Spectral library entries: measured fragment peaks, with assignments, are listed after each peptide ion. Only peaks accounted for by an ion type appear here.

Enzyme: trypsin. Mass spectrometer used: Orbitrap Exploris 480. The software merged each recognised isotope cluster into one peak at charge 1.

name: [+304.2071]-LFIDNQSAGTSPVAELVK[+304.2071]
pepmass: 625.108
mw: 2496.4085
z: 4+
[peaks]
[1122.608, 12] [b7]
[1104.595, 17] [b7-H2O]
[1035.574, 11] [b6]
[908.520, 7] [b5 isotope]
[907.519, 7] [b5]
[863.551, 14] [y5]
[793.476, 26] [b4]
[792.515, 8] [y4]
[678.449, 42] [b3]
[663.471, 23] [y3]
[565.365, 79] [b2]
[550.387, 85] [y2]
[537.370, 4] [a2]
[451.319, 100] [y1]
[418.298, 22] [b1]
[397.207, 9] [internal PVAE]
[305.213, 11] [tag ion]
[230.076, 9] [internal DN]
[197.128, 14] [internal PV]
[169.133, 18] [internal PV-CO]
[120.080, 18] [F immonium]
Probability: 0.99

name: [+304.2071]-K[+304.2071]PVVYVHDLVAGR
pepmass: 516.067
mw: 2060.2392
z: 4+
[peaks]
[1324.735, 13] [y12]
[1294.835, 32] [b6]
[1195.766, 74] [b5]
[1032.705, 86] [b4]
[933.636, 52] [b3]
[866.483, 12] [y8]
[767.415, 79] [y7]
[630.354, 55] [y6]
[402.245, 11] [y4]
[369.260, 29] [b1 2+]
[305.214, 13] [tag ion]
[136.075, 29] [Y immonium]
[110.071, 100] [H immonium]
Probability: 0.99